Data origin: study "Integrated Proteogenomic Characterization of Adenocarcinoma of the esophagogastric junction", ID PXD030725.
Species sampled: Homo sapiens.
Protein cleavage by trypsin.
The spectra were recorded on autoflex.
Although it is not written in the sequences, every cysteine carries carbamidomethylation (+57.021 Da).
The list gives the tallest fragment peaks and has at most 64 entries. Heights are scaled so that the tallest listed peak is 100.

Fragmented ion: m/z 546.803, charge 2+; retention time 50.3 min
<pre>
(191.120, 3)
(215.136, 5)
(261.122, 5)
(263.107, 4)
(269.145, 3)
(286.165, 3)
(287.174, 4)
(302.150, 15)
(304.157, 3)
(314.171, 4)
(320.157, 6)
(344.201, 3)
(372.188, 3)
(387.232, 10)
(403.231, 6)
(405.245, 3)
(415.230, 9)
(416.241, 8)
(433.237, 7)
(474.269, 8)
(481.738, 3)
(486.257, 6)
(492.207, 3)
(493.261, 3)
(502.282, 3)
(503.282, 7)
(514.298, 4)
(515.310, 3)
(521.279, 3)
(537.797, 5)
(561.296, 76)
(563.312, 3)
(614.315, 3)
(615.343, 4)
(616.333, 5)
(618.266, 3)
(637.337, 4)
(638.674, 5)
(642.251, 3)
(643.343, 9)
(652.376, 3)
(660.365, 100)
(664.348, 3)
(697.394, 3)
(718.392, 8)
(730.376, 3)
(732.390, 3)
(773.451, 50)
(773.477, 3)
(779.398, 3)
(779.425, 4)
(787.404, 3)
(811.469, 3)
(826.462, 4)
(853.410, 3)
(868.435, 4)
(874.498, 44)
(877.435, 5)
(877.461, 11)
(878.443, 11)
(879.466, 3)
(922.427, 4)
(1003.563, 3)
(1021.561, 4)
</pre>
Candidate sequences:
- AFTLVSAVER, almost certain, 99%
Share of listed intensity explained: 69% | Protein: Transforming growth factor-beta receptor-associated protein 1 (TGFBRAP1, Q8WUH2) | Organism: Homo sapiens | Precursor neutral mass: 1091.591 Da | Order not fixed by the main ion series: E9-R10
Peak annotations:
* 191.120 = a2
* 215.136 = internal-TL
* 302.150 = b3-H2O
* 304.157 = y2
* 320.157 = b3
* 387.232 = y7²⁺
* 403.231 = y3
* 405.245 = a4
* 415.230 = b4-H2O
* 433.237 = b4
* 474.269 = y4
* 502.282 = y9-H2O²⁺
* 514.298 = b5-H2O
* 537.797 = precursor-H2O²⁺
* 561.296 = y5
* 643.343 = y6-NH3
* 660.365 = y6
* 773.451 = y7
* 874.498 = y8
* 1003.563 = y9-H2O
* 1021.561 = y9